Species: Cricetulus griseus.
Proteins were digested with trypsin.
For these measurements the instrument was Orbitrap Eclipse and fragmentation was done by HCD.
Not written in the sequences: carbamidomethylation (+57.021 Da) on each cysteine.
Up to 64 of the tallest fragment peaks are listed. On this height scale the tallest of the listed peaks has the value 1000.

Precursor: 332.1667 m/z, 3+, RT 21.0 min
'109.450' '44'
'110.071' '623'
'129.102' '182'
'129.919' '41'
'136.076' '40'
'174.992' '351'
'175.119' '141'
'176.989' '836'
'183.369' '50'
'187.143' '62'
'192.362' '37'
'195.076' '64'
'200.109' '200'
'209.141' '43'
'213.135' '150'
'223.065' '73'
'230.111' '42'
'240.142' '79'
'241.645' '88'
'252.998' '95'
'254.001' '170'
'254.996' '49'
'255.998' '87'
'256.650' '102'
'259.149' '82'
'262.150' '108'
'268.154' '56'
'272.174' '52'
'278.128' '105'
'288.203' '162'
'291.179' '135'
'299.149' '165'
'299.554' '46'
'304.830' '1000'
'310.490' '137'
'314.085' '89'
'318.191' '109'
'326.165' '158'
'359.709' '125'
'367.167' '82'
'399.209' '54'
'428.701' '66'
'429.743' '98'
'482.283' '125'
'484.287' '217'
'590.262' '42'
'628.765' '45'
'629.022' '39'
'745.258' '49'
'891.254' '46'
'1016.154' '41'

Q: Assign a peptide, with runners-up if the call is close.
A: EM(ox)HVGHLR
Est. probability: 0.99

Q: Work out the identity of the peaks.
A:
imm H 110.071
y1 175.119
y3²⁺ 213.135
y6³⁺ 240.142
y4²⁺ 241.645
y2 288.203
y5²⁺ 291.179
parent-H2O³⁺ 326.165
y6²⁺ 359.709
y4 482.283